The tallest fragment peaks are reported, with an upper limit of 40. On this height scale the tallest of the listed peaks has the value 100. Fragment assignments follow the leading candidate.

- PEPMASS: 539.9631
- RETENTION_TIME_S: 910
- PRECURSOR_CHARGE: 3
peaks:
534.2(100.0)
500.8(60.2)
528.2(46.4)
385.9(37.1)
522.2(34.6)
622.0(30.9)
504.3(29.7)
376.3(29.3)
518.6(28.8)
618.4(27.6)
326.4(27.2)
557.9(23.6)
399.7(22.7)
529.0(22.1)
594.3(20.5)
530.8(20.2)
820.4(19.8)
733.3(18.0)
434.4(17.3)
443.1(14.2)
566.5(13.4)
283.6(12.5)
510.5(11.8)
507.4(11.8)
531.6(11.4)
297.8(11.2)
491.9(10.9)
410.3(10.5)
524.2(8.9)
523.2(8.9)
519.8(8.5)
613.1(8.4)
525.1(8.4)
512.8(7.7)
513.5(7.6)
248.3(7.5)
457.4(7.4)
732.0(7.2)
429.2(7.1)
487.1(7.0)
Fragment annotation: 376.3 is y1, 504.3 is y2, 618.4 is y3, 733.3 is y4, 820.4 is y5, 512.8 is y7²⁺, 457.4 is b2, 594.3 is b3, 297.8 is b3²⁺, 326.4 is b4²⁺, 399.7 is b5²⁺, 443.1 is b6²⁺, 500.8 is b7²⁺, 557.9 is b8²⁺, 622.0 is b9²⁺, 434.4 is b6-H2O²⁺, 491.9 is b7-H2O²⁺, 429.2 is a2, 534.2 is precursor-H2O³⁺
Matches:
* [TMT6plex]-GK[Acetyl]HGFSDNQK[TMT6plex] [confident]
Modifications: a TMT 6/10/11-plex tag on the N-terminus, acetylation on K2 and a TMT 6/10/11-plex tag on K10
Molecular formula: C65[13C]8H114N18[15N]2O21
Share of listed intensity explained: 59%
Backbone bonds with an ion: 8 of 9
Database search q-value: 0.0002
Protein: PEST proteolytic signal-containing nuclear protein (PCNP, Q8WW12)
Measured neutral mass: 1616.867 Da

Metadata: This sample is of Homo sapiens origin. Recorded for this sample: material: cells; health: high grade serous ovarian cancer; extract: acetyl-lysine peptide enrichment (acetylome); multiplexed conditions: cell line pairs (platinum-sensitive and resistant), carboplatin 8 h, 24 h or vehicle, plus bridge channel. The proteins underwent trypsin digestion. Measured on Orbitrap Fusion (CID). Low-resolution MS/MS; allow 0.5 m/z on fragment masses.